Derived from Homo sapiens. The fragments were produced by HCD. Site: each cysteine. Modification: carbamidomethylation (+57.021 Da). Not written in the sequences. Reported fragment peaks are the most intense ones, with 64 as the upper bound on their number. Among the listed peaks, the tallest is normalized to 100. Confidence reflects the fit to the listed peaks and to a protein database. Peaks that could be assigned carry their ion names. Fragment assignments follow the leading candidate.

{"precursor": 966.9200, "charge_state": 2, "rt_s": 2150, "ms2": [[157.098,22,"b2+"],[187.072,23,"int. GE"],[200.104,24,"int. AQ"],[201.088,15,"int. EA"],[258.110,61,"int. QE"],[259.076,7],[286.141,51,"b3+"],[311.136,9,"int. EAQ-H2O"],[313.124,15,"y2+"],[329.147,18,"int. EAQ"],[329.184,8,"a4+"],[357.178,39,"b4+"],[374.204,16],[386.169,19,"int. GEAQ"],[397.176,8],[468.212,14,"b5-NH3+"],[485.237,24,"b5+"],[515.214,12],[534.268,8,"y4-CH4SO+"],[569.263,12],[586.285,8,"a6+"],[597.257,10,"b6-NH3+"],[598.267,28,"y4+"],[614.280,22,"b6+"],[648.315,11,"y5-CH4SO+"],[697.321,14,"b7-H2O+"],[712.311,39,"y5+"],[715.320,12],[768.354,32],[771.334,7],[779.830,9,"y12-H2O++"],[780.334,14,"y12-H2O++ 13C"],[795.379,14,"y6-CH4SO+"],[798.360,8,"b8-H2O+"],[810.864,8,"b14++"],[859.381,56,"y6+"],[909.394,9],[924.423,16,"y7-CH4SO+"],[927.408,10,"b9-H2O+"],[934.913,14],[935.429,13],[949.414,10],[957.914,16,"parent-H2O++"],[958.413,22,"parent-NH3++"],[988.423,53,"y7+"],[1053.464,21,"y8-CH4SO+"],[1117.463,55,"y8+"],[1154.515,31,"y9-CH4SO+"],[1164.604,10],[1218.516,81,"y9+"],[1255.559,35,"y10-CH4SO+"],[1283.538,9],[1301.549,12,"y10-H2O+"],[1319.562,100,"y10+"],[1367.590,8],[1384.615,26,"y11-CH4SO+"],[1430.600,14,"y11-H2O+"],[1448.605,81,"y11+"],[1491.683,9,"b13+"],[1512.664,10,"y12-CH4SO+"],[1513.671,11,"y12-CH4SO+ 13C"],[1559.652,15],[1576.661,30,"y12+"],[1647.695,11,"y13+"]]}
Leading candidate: VGEAQETTEEFNREM[+15.9949]F (secure, 99%)
Molecular formula: C81H121N21O32S
Precursor error: +2.4 ppm
Explained intensity: 86%
Bond coverage: 13 of 15
From protein: Cyclin-D1-binding protein 1 (CCNDBP1, O95273)
Species: Homo sapiens
Neutral mass: 1931.825 Da
Residues whose order the peaks leave open: V1-G2, M15-F16